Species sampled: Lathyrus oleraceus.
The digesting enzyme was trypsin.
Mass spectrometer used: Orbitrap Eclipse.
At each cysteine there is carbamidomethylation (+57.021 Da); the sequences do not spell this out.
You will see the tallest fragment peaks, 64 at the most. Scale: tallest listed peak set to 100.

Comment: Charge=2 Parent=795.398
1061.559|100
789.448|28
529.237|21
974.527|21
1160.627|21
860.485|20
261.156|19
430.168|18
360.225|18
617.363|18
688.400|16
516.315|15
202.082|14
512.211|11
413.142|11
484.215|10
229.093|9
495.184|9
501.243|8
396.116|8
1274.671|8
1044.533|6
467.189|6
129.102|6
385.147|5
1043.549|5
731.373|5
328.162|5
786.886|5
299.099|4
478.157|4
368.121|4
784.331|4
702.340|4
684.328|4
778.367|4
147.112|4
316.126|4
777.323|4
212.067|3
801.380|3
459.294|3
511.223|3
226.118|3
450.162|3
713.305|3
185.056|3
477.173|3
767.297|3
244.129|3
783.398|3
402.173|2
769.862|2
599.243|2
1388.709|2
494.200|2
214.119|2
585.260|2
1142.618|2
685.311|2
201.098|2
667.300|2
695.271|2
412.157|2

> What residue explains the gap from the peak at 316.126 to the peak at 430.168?
The difference is 114.042, which corresponds to asparagine (N), residue mass 114.043.

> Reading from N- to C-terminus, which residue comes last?
K, that is, lysine.

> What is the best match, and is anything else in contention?
SNNNVSNATATGVVNK - 99%

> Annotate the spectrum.
y1 +K 147.112
y2 +N 261.156
y3 +V 360.225
y4 +V 459.294
y5 +G 516.315
y6 +T 617.363
y7 +A 688.400
y8 +T 789.448
y9 +A 860.485
y10 +N 974.527
y11 +S 1061.559
y12 +V 1160.627
y13 +N 1274.671
y14 +N 1388.709
b2 +SN 202.082
b3 +N 316.126
b4 +N 430.168
b5 +V 529.237
y1-H2O 129.102
y2-NH3 244.129
y11-H2O 1043.549
y11-NH3 1044.533
y12-H2O 1142.618
b2-NH3 185.056
b3-NH3 299.099
b4-H2O 412.157
b4-NH3 413.142
b5-H2O 511.223
b5-NH3 512.211
b6-NH3 599.243
a4 402.173
a5 501.243
precursor-NH3(2+) 786.886
internal-NN-CO 201.098
internal-NV 214.119
internal-NN 229.093
internal-NNV 328.162

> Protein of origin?
Cytochrome f (KIW84_014497, A0A9D5GZH3, Pisum sativum), residues 170 to 185; it is shared, with other genes numbering 2.

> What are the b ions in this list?
b2, b3, b4 and b5.

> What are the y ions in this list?
y1, y2, y3, y4, y5, y6, y7, y8, y9, y10, y11, y12, y13 and y14.